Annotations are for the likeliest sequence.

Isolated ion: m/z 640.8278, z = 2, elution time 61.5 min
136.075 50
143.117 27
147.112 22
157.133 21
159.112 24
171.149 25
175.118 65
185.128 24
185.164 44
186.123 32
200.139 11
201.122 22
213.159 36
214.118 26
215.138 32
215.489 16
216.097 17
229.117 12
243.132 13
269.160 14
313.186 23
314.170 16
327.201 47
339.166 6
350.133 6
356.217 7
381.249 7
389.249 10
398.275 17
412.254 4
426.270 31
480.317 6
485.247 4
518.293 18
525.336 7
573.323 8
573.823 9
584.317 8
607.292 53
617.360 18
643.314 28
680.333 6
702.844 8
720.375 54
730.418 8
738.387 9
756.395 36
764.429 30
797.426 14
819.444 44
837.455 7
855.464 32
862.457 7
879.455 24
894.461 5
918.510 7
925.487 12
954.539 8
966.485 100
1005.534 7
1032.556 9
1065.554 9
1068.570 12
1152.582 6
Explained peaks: 175.118 -> y1, 389.249 -> y3, 518.293 -> y4, 617.360 -> y5, 764.429 -> y6, 879.455 -> y7, 966.485 -> y8, 1065.554 -> y9, 1152.582 -> y10, 216.097 -> b3, 350.133 -> internal-SDF
Ranking: {"GASVSDFVEITR": 0.99}
Modified residues: none
Elemental formula: C55H89N15O20
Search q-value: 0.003
Measured neutral mass: 1279.641 Da
Order taken from the database: G1-A2, I10-T11

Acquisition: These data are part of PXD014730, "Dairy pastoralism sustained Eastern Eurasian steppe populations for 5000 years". Conditions of this sample: organism: Homo sapiens (ancient); material: dental calculus; extract: demineralized, SP3 protein extraction. Proteins were subjected to digestion with trypsin. Acquisition instrument: Q Exactive.